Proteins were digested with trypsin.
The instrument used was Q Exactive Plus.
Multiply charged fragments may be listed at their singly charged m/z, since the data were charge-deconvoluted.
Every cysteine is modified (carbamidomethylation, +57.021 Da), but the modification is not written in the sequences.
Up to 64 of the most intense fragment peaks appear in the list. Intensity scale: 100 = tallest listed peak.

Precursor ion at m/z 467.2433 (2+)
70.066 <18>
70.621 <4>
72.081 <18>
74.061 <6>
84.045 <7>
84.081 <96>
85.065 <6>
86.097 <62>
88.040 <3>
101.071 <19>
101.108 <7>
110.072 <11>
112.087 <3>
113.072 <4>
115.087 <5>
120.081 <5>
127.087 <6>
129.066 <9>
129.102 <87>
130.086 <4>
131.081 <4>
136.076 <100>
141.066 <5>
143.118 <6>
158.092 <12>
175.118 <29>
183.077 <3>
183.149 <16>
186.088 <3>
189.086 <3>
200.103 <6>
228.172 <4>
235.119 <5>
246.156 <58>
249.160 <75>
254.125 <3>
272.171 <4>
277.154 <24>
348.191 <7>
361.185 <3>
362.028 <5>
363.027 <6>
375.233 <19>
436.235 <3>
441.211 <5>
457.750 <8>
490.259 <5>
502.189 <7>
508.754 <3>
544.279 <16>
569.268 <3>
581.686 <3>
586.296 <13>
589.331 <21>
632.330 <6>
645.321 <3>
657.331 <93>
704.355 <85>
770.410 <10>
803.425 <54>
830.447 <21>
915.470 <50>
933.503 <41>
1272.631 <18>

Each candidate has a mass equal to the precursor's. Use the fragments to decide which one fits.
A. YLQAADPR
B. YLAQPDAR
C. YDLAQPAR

Final answer: B, YLAQPDAR. A count of matched b and y ions gives 5 for A, 8 for B and 3 for C.

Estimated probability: 99%
Peaks accounted for:
136.076 imm. Y
657.331 y6
249.160 a2
86.097 imm. L/I
246.156 y2
175.118 y1
277.154 b2
101.071 imm. Q
70.066 imm. P
586.296 y5
158.092 y1-NH3
770.410 y7
84.045 imm. Q-NH3
348.191 b3
200.103 internal-AQ
441.211 y4-NH3
88.040 imm. D
361.185 y3
112.087 imm. R-NH3
569.268 y5-NH3